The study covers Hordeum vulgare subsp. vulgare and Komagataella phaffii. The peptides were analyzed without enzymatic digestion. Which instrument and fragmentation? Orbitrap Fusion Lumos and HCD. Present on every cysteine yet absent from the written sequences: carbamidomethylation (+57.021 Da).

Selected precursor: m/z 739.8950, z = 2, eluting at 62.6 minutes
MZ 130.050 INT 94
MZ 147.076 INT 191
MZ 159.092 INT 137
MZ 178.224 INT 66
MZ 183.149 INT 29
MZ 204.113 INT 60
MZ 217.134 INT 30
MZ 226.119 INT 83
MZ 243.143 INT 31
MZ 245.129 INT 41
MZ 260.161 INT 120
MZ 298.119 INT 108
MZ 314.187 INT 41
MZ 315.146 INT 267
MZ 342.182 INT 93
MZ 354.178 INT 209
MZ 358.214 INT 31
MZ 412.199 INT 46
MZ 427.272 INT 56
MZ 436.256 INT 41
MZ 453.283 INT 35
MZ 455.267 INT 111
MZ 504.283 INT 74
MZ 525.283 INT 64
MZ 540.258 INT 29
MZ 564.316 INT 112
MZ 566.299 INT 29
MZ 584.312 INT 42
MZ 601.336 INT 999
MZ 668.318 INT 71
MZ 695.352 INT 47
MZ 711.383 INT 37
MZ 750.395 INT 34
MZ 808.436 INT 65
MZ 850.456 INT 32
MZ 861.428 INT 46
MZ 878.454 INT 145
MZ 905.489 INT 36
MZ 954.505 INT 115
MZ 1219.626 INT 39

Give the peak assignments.
147.076 y1 +Q; 260.161 y2 +L; 504.283 y4 +PF; 601.336 y5 +P; 954.505 y8 +PQQ; 315.146 b2 +WQ; 412.199 b3 +P; 525.283 b4 +L; 750.395 b6 +PQ; 878.454 b7 +Q; 1219.626 b10 +PPF; 130.050 y1-NH3; 584.312 y5-NH3; 298.119 b2-NH3; 861.428 b7-NH3; 850.456 a7; 217.134 int. PF-CO; 226.119 int. QP; 245.129 int. PF; 342.182 int. PPF; 354.178 int. PQQ; 358.214 int. PFL; 436.256 int. QPLP; 455.267 int. PPFL; 564.316 int. PLPQQ; 695.352 int. PQQPPF; 159.092 W immonium

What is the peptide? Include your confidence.
1. WQPLPQQPPFLQ - firm

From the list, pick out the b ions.
b2, b3, b4, b6, b7 and b10.

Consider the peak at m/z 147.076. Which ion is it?
mz=147.076; ion=y1; description=the last residue (Q), charge 1+

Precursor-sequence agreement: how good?
The calculated m/z is 739.8932, so the error is +2.5 ppm.